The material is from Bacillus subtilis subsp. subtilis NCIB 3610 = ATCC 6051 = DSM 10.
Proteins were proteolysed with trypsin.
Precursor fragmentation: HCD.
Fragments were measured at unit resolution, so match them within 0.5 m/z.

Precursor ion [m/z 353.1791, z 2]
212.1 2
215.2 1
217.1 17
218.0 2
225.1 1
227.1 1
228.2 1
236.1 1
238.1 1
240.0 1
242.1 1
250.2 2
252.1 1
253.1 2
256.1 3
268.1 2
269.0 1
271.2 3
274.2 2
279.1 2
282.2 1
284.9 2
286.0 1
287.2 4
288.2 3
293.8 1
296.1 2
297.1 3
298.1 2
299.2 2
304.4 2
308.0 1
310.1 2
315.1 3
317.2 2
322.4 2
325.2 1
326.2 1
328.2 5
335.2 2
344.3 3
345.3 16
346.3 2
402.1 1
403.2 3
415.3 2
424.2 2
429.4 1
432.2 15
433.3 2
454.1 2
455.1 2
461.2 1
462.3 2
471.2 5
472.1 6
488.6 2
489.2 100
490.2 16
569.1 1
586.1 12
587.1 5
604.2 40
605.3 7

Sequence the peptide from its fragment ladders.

Neutral mass 704.344 Da (precursor m/z 353.1791, 2+).

y series, C-terminal residue first, counted from water plus a proton (19.018):
y2 288.2: +269.2 = a gap that may be L/I + R (this step gives no order)
y3 345.3: +57.1 = G
y4 432.2: +86.9 = S
y5 489.2: +57.0 = G
y6 604.2: +115.0 = D
Beyond the last y ion, up to the whole peptide (MH+): 101.2 = T

The b-ion series, read from the N-terminus, with a start of 1.007 (one proton):
b2 217.1: +216.1 = a gap that may be D + T, or E + S (this step gives no order)
b3 274.2: +57.1 = G

Combined: TDGSG[gap 269.2]. These steps give only the mass of each gap.

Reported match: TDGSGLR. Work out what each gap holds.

269.2 Da is LR, whose residues add up to 269.185.
Calculated mass 704.345 Da; observed 704.344 Da.

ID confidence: 99%
What each peak is: 288.2 = y2 +LR, 345.3 = y3 +G, 432.2 = y4 +S, 489.2 = y5 +G, 604.2 = y6 +D, 217.1 = b2 +TD, 274.2 = b3 +G, 271.2 = y2-NH3, 328.2 = y3-NH3, 471.2 = y5-H2O, 256.1 = b3-H2O, 433.3 = y4 M+1, 490.2 = y5 M+1, 605.3 = y6 M+1